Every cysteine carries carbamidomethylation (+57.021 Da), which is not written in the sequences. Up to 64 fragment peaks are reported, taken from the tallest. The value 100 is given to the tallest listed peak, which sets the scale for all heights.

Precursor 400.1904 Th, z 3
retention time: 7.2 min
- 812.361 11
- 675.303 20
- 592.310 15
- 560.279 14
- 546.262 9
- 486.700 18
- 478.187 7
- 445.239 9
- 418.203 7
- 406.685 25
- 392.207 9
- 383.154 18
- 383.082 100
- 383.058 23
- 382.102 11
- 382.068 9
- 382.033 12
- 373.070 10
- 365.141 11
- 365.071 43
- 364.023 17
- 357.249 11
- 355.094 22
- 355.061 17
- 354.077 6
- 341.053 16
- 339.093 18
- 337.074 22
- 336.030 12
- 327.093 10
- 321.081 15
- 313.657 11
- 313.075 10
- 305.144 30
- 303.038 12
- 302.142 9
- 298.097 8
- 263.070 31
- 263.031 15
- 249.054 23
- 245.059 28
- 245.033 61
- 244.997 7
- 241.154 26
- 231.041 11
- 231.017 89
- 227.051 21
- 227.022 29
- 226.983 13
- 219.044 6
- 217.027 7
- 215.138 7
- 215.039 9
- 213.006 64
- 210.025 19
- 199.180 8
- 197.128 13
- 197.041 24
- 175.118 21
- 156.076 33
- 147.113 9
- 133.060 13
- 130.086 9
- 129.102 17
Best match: ILCHEQQDR, strong
PTMs: only the fixed ones | Elemental formula: C48H79N17O17S | Share of listed intensity explained: 10% | Bonds covered: 6 of 8 | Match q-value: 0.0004 | Protein: Serine/threonine-protein kinase 16 (STK16, O75716) | Protein's organism: Homo sapiens | Precursor neutral mass: 1197.549 Da
Interpreted peaks:
y1: 175.118
a2: 199.180
y6++: 406.685
y3: 418.203
y7-NH3++: 478.187
y7++: 486.700
y4: 546.262
y5: 675.303
y6: 812.361

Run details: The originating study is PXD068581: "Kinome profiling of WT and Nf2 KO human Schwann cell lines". Organism: Homo sapiens. The sample: strain: hTERT ipn02.3 2lambda Schwann cell line; material: cultured Schwann cells; genotype: NF2 knockout; clone: NF2 knockout clone 3; medium: DMEM with 10% fetal bovine serum; extract: multiplexed kinase inhibitor bead (MIB) enrichment. The proteins underwent trypsin digestion. Instrument and fragmentation method: Q Exactive HF, HCD.